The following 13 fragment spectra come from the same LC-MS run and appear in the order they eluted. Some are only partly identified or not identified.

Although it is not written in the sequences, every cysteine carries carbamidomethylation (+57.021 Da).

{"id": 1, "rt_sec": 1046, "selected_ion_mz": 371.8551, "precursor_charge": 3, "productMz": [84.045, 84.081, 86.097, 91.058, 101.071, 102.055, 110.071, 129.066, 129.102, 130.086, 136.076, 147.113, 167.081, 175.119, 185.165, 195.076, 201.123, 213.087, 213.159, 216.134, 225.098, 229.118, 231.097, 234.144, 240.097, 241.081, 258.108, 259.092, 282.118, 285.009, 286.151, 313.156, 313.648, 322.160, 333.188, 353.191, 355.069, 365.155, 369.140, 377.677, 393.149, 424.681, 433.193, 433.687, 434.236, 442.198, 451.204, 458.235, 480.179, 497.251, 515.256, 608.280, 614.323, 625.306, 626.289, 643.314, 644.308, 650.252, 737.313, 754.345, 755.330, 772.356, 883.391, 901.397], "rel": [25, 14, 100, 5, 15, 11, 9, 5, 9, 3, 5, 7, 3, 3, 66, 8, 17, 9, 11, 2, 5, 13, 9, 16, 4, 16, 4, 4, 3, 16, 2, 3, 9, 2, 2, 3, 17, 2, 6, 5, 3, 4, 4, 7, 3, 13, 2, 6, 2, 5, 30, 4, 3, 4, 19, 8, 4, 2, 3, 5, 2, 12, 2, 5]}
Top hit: LVQ[Deamidated]EQGSHSK, probability 99%
Modifications: deamidation on Q3; Intensity explained: 81%; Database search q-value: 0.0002; Residues the ladder does not order: L1-V2, S7-H8
Assignments: immonium E-H2O 84.045, immonium K-NH3 84.081, immonium L/I 86.097, immonium Q 101.071, immonium E 102.055, immonium H 110.071, y1-H2O 129.102, y1-NH3 130.086, y1 147.113, a2 185.165, internal-VQ[Deamidated]-CO 201.123, b2 213.159, y2-H2O 216.134, internal-SH 225.098, internal-VQ[Deamidated] 229.118, internal-Q[Deamidated]E-CO 231.097, y2 234.144, internal-EQ-H2O 240.097, internal-Q[Deamidated]E-H2O 241.081, internal-EQ 258.108, internal-Q[Deamidated]E 259.092, internal-GSH 282.118, y6-H2O++ 313.156, y6-NH3++ 313.648, y6++ 322.160, y3-H2O 353.191, y7-H2O++ 377.677, y8-H2O++ 442.198, y8++ 451.204, y4 458.235, y5-H2O 497.251, y5 515.256, y6-H2O 625.306, y6-NH3 626.289, y6 643.314, y7-H2O 754.345, y7-NH3 755.330, y7 772.356, y8-H2O 883.391, y8 901.397

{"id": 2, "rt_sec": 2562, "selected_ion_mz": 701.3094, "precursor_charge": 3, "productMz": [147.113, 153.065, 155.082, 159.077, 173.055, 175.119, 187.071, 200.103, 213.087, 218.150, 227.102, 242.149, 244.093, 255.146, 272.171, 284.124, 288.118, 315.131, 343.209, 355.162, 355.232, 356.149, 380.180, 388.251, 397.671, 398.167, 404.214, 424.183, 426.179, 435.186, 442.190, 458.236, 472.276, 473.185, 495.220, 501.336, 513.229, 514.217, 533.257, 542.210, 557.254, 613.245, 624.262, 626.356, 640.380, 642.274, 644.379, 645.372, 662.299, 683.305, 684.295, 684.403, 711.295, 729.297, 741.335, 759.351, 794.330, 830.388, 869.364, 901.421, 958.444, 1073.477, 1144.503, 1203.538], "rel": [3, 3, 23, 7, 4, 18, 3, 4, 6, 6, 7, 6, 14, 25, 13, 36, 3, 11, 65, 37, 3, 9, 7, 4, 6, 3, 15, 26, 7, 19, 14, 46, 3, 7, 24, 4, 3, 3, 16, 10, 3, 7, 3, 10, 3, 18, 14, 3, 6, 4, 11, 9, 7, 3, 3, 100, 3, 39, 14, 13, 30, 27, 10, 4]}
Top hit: [Delta:H(2)C(2)]-AGEASAESTGAADGAAPEEGEAK, probability 90%
Modifications: an acetaldehyde adduct on the N-terminus; Intensity explained: 64%; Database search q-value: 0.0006; Residues the ladder does not order: A1-G2, T9-A11, G20-E21
Assignments: y1 147.113, b2 155.082, internal-AS 159.077, internal-DG 173.055, internal-GE 187.071, internal-GAA 200.103, y2 218.150, internal-PE 227.102, internal-ADG 244.093, b3 284.124, internal-EAS 288.118, internal-GAAD 315.131, b4 355.162, y7++ 380.180, y4 404.214, b5-H2O 424.183, b5 442.190, b6-H2O 495.220, b6 513.229, y5 533.257, internal-PEEGE 542.210, internal-PEEGEA 613.245, b7-H2O 624.262, b7 642.274, y6 662.299, b8-H2O 711.295, b8 729.297, y7-H2O 741.335, y7 759.351, y8 830.388, b10-H2O 869.364, y9 901.421, y10 958.444, y11 1073.477, y12 1144.503

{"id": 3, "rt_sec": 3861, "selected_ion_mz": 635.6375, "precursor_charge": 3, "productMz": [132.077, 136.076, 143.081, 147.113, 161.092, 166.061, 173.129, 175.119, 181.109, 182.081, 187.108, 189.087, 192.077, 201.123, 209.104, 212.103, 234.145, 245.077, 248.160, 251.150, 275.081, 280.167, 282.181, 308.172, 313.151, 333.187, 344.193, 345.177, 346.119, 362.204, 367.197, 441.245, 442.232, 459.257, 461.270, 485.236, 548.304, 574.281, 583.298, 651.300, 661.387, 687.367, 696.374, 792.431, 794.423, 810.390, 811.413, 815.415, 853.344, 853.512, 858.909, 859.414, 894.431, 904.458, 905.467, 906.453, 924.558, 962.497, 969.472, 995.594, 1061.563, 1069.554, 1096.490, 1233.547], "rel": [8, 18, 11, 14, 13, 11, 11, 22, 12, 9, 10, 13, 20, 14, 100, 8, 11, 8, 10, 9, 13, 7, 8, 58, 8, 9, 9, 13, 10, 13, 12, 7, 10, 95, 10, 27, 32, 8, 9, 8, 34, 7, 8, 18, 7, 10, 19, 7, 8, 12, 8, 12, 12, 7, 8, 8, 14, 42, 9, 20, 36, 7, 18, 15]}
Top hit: STPSLSVHSDSRPPSSTY, probability 90%
Modifications: none; Intensity explained: 13%; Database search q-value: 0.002; Residues the ladder does not order: S1-T2, S4-V7, S9-D10, S11-R12, P13-T17
Assignments: immonium Y 136.076, a2 161.092, y1 182.081, b2 189.087, y6 651.300, y15++ 810.390, y16++ 858.909, y16++ M+1 859.414, y8 894.431, y10 1096.490, y11 1233.547

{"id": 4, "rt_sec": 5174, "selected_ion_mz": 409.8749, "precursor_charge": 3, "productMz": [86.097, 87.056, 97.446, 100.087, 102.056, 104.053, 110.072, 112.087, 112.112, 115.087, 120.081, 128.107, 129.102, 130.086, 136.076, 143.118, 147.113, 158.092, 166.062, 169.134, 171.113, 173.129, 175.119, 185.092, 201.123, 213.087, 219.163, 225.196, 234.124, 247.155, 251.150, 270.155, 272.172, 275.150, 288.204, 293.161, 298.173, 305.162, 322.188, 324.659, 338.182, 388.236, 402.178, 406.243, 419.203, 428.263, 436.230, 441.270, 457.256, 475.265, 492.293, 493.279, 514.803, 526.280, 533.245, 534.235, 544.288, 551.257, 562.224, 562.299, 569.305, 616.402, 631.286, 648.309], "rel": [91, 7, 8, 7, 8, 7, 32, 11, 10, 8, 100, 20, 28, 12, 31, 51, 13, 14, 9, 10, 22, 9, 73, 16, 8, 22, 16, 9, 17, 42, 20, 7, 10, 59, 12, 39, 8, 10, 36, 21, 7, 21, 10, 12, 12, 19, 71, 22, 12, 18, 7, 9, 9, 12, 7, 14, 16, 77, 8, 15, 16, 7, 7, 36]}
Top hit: [Acetyl]-LHLSSPDNFR, probability 80%
Assignments: immonium L/I 86.097, immonium N 87.056, immonium H 110.072, immonium R-NH3 112.087, immonium F 120.081, a1 128.107, y1-NH3 158.092, internal-LS-CO 173.129, y1 175.119, internal-SP 185.092, internal-LS 201.123, internal-PD 213.087, internal-HL 251.150, b2-H2O 275.150, b2 293.161, y2-NH3 305.162, y2 322.188, y5++ 324.659, internal-HLS 338.182, b3-H2O 388.236, b3 406.243, y3-NH3 419.203, y3 436.230, b4-H2O 475.265, b4 493.279, y4-H2O 533.245, y4-NH3 534.235, y4 551.257, b5-H2O 562.299, y5-NH3 631.286, y5 648.309

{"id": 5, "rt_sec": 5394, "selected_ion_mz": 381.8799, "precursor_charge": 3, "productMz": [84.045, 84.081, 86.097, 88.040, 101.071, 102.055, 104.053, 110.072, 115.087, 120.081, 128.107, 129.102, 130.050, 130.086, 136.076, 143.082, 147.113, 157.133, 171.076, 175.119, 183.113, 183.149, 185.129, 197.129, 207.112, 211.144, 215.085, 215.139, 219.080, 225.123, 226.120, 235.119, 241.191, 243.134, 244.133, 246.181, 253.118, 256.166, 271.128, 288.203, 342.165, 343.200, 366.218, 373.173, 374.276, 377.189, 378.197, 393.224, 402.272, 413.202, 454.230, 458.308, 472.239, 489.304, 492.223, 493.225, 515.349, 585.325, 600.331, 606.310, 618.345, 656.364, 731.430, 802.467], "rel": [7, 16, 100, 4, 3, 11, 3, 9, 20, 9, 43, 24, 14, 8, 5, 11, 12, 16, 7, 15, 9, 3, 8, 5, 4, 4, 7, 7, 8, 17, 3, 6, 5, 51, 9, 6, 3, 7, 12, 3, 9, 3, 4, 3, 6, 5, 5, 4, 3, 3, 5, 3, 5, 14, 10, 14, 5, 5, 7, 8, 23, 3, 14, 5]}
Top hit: [Acetyl]-DLAALEDKVK, probability 80%
Assignments: immonium E-H2O 84.045, immonium K-NH3 84.081, immonium L/I 86.097, immonium D 88.040, immonium E 102.055, internal-AA-CO 115.087, y1-H2O 129.102, a1 130.050, y1-NH3 130.086, internal-AA 143.082, y1 147.113, internal-LA-CO 157.133, internal-LA 185.129, a2 243.134, y2 246.181, b2-H2O 253.118, internal-LAA 256.166, b2 271.128, b3 342.165, internal-DKV 343.200, y6++ 366.218, internal-EDK 373.173, y3 374.276, y7-NH3++ 393.224, b4 413.202, internal-EDKV 472.239, y4 489.304, y5-H2O 600.331, y5 618.345, y6 731.430, y7 802.467

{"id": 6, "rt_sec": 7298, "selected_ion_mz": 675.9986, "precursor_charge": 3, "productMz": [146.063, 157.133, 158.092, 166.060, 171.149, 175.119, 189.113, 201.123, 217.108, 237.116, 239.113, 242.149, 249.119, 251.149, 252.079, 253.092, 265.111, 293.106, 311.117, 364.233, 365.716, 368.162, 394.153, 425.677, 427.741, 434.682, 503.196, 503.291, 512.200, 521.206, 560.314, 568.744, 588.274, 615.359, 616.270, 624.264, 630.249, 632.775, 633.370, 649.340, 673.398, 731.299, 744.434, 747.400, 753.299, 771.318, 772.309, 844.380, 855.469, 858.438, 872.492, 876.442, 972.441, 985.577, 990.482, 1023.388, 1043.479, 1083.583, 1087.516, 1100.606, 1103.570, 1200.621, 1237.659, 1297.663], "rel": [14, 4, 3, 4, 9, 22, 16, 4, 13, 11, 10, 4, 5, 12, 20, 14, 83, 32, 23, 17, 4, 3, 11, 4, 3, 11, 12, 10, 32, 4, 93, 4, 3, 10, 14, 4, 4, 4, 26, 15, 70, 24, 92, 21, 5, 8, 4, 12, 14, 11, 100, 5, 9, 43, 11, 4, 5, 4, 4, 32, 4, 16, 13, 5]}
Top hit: [Acetyl]-MHTTFEHDIQALGTQVR, probability 80%
Assignments: a1 146.063, y1-NH3 158.092, y1 175.119, internal-HT 239.113, internal-IQ 242.149, internal-HD 253.092, b2-H2O 293.106, b2 311.117, b3-H2O 394.153, y8-H2O++ 427.741, y4 503.291, b8-H2O++ 512.200, b8++ 521.206, y5 560.314, b9-H2O++ 568.744, b10-H2O++ 632.775, y6 673.398, y7 744.434, b6-H2O 771.318, y8-NH3 855.469, y15++ 858.438, y8 872.492, y9 985.577, b8-H2O 1023.388, y10-NH3 1083.583, y10 1100.606, y11 1237.659

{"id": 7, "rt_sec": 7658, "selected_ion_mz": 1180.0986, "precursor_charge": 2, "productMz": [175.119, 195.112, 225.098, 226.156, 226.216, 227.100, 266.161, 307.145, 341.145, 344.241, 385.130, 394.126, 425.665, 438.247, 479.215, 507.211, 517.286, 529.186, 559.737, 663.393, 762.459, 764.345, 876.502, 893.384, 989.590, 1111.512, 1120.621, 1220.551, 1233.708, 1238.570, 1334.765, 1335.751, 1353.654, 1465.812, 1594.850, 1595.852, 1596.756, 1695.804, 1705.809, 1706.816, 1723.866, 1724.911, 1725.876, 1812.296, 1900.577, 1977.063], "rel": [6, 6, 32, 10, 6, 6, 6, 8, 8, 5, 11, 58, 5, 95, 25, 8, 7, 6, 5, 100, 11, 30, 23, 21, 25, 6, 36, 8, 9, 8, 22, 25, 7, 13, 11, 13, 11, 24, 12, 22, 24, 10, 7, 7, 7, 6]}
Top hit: YDDLKEEMTLMLNVPKPGHK via the M+1 peak, probability 99%
Modifications: none; Intensity explained: 74%; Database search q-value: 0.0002; Residues the ladder does not order: Y1-D3, P15-K16, P17-K20
Assignments: internal-PK 226.156, y2-H2O 266.161, b3 394.126, y4 438.247, a4 479.215, b4 507.211, internal-PKPGH 517.286, y6 663.393, y7 762.459, b6 764.345, y8 876.502, b7 893.384, y9 989.590, y10 1120.621, b10-H2O 1220.551, y11 1233.708, b10 1238.570, y12 1334.765, y13 1465.812, y14 1594.850, y14 M+1 1595.852, b13 1596.756, b14 1695.804, y15 1723.866

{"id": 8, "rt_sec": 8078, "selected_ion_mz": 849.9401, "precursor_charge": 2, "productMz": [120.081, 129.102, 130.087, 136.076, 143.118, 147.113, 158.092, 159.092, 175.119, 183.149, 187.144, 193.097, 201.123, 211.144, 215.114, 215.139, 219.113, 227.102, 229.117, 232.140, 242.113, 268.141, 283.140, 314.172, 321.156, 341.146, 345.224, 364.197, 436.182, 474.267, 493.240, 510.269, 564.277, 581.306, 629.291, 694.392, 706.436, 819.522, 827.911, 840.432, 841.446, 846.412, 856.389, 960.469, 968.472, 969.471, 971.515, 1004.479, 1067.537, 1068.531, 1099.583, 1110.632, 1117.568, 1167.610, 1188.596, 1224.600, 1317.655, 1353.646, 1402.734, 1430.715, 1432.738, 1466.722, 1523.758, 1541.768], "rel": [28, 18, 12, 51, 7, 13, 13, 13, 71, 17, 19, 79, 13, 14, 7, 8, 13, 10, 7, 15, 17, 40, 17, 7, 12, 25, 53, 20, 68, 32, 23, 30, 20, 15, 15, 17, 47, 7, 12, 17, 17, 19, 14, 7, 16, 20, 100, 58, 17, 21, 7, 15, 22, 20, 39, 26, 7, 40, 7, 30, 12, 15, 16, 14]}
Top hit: IIGEPGKDEEREIGR via the M+1 peak, probability 45%
Assignments: y1-NH3 158.092, y1 175.119, y2-NH3 215.114, y2 232.140, internal-GEPG 341.146, y3 345.224, y4 474.267, y8-H2O++ 493.240, precursor-H2O++ 840.432, b10 1068.531, y10 1188.596, b11 1224.600, b12 1353.646, b13 1466.722, b14 1523.758

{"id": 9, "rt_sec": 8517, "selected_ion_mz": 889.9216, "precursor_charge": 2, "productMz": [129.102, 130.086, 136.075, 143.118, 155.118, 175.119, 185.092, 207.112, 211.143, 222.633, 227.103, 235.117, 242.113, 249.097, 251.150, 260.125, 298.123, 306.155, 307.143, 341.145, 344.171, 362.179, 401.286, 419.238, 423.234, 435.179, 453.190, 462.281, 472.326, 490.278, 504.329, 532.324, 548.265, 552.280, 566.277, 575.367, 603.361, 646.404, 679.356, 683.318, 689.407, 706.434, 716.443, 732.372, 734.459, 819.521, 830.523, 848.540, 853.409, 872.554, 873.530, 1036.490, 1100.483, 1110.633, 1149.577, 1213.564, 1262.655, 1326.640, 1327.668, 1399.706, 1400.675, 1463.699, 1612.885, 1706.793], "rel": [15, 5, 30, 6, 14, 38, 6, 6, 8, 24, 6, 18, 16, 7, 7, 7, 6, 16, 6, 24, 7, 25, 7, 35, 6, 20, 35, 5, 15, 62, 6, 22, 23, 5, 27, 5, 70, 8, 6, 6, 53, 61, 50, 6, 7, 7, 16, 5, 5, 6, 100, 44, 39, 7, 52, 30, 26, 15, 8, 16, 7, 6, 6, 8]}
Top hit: [Acetyl]-LCHLLGM[Oxidation]NVMEFTR, probability 50%
Assignments: y1 175.119, b2-H2O 298.123, y3 423.234, b3-H2O 435.179, b3 453.190, b4-H2O 548.265, y4 552.280, b4 566.277, b5 679.356, y5 683.318, y12++ 732.372, y9-CH4SO 1036.490, y9 1100.483, y10 1213.564, y11-CH4SO 1262.655, y11 1326.640, y12-CH4SO 1399.706, y12 1463.699

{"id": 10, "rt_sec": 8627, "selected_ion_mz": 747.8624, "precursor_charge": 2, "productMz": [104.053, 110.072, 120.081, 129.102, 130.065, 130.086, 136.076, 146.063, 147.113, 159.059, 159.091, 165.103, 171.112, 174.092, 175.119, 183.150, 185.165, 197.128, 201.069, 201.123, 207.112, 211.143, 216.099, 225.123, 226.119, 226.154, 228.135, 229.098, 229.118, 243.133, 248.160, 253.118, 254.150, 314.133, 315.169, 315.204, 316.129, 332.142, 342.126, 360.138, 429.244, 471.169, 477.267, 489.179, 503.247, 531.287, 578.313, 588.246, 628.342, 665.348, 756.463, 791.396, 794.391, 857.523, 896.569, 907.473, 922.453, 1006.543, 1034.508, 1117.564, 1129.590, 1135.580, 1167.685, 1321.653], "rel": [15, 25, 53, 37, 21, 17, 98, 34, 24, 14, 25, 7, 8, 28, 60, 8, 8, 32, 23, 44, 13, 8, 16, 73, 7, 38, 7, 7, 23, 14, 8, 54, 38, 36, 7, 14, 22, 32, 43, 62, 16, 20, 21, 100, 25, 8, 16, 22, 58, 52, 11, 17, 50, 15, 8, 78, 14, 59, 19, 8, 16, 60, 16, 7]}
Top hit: [Delta:H(2)C(2)]-M[Oxidation]WEVLESTTQTK, probability 55%; else [Delta:H(2)C(2)]-MW[Oxidation]EVLESTTQTK, probability 15%
The fragments leave the site open.
Assignments (best match): immonium M 104.053, y1-H2O 129.102, y1-NH3 130.086, a1 146.063, y1 147.113, immonium W 159.091, internal-EV-CO 201.123, internal-LE-H2O 225.123, internal-EV 229.118, internal-LE 243.133, y2 248.160, internal-WE 316.129, a2 332.142, b2-H2O 342.126, b2 360.138, b3-H2O 471.169, y4 477.267, b3 489.179, y5 578.313, b4 588.246, y6 665.348, y7 794.391, y8 907.473, y9 1006.543, y10-H2O 1117.564, y10 1135.580, y11 1321.653

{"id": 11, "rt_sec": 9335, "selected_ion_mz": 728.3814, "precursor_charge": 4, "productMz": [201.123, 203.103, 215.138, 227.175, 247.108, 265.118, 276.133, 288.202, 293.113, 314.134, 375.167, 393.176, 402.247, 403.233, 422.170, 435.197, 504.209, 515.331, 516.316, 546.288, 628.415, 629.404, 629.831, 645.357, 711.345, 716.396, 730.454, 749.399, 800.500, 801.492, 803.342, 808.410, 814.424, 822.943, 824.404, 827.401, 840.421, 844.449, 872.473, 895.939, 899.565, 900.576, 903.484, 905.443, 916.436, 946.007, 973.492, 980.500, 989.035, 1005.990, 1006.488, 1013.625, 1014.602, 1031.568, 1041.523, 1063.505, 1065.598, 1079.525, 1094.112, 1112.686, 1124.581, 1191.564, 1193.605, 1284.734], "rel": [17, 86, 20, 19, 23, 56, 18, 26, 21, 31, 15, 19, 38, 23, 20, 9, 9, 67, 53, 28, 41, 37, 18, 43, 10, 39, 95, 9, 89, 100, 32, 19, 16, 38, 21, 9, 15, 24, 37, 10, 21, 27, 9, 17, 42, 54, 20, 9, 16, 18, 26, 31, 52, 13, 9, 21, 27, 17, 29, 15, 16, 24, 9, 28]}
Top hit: TTESGFTPLHIAAHYGNVN[Deamidated]VATLLLNR, probability 45%; else TTESGFTPLHIAAHYGN[Deamidated]VNVATLLLNR, probability 25%; else TTESGFTPLHIAAHYGNVNVATLLLN[Deamidated]R, probability 10%
The fragments leave the site open.
Assignments (best match): b2 203.103, b3-H2O 314.134, internal-SGFT 393.176, y3 402.247, y4 515.331, y5 628.415, y7 800.500, b8-H2O 803.342, y8 899.565, y25+++ 903.484, b9-H2O 916.436, y18++ 989.035, b19++ 1006.488, y9 1014.602, y20++ 1094.112, y12 1284.734

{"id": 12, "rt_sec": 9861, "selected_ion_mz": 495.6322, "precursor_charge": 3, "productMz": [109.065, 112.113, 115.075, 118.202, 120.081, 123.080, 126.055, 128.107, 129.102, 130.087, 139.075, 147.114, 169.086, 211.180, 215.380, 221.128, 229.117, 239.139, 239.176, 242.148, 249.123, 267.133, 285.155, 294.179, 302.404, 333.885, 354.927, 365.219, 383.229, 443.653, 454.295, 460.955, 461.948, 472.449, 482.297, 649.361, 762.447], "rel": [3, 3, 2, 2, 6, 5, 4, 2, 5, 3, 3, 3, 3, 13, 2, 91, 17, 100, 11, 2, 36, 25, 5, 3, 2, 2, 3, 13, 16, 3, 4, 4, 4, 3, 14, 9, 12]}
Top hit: [Delta:H(2)C(2)]-VISGVLQLGNIAFK, probability 90%
Modifications: an acetaldehyde adduct on the N-terminus; Intensity explained: 26%; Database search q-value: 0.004; Residues the ladder does not order: V1-I2, S3-G4, L6-Q7, G9-I11
Assignments: immonium F 120.081, y1-H2O 129.102, y1-NH3 130.087, y1 147.114, a2 211.180, b2 239.176, internal-LGN 285.155, y2 294.179, y3 365.219, b4 383.229, b5 482.297, y6 649.361, y7 762.447

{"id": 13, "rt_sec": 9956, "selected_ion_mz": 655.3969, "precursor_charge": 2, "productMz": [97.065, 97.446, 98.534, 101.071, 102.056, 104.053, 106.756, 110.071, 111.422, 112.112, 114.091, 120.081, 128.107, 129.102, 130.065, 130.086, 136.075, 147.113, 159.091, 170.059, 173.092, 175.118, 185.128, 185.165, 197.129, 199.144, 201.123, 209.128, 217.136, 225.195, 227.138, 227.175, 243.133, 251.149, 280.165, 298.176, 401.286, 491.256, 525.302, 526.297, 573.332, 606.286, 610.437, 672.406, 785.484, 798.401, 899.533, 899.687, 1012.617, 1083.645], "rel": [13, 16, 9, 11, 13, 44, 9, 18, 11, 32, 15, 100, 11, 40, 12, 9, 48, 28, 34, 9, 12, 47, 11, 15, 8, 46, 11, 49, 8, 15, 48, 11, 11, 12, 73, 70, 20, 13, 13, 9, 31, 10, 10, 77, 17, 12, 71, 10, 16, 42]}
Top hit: [Delta:H(2)C(2)]-ISALNIVGDLLR, probability 85%
Modifications: an acetaldehyde adduct on the N-terminus; Intensity explained: 53%; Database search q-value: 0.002; Residues the ladder does not order: I1-S2, G8-D9
Assignments: a1 112.112, y1 175.118, internal-AL 185.128, a2 199.144, b2-H2O 209.128, b2 227.138, internal-LL 227.175, b3-H2O 280.165, b3 298.176, y3 401.286, b5 525.302, y5 573.332, y6 672.406, y7 785.484, y8 899.533, y9 1012.617, y10 1083.645

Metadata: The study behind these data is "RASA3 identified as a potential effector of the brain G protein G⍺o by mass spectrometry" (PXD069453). The sample comes from Mus musculus. The study asks whether activated Gαo directly binds effector proteins in the brain. Gαo complexes were immunopurified from mouse brain lysates pretreated with GDP or GTPγS, with control IgG immunoprecipitations as negative controls, in triplicate, and analysed by LC-MS/MS to find proteins enriched with active Gαo. Conditions of this sample: material: whole brain lysate immunoprecipitate; treatment: anti-Gαo IP, GTPγS; dose: 100 µM nucleotide; extract: gel plug in-gel tryptic digest. Protease: trypsin. Measured on Q Exactive Plus (HCD).